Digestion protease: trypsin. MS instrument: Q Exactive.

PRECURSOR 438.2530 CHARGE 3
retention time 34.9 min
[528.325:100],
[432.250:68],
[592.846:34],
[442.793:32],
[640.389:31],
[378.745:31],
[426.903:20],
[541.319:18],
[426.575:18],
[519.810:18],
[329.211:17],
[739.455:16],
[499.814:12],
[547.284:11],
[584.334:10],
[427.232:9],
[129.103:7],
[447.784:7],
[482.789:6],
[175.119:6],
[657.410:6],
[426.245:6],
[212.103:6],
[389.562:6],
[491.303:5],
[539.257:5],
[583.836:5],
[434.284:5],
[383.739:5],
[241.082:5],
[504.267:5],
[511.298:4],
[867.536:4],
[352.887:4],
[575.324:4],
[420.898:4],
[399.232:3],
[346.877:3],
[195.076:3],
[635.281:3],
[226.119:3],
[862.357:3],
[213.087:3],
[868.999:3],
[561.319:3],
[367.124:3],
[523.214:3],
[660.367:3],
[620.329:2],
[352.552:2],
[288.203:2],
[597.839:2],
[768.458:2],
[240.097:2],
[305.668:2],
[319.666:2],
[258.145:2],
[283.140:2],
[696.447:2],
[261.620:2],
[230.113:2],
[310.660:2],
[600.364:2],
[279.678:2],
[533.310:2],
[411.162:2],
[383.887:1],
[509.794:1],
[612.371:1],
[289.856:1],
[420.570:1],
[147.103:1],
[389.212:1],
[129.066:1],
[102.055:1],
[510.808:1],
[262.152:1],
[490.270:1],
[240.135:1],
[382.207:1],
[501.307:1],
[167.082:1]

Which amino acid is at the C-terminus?
Arginine (R)

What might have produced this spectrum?
QEGNKVVNRLR (0.99)

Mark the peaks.
528.325 (y9^2), 432.250 (p-H2O^3), 592.846 (y10^2), 442.793 (y7^2), 640.389 (y5-NH3), 378.745 (y6^2), 541.319 (y4-NH3), 519.810 (y9-NH3^2), 329.211 (y5^2), 739.455 (y6-NH3), 499.814 (y8^2), 584.334 (y10-NH3^2), 175.119 (y1), 657.410 (y5), 491.303 (y8-NH3^2), 539.257 (b5-H2O), 583.836 (y10-H2O^2), 434.284 (y7-NH3^2), 241.082 (b2-NH3), 399.232 (internal GNKV), 352.552 (y9^3), 288.203 (y2), 240.097 (b2-H2O), 319.666 (b6-H2O^2), 230.113 (a2), 279.678 (y4^2), 411.162 (b4-H2O), 102.055 (immonium E)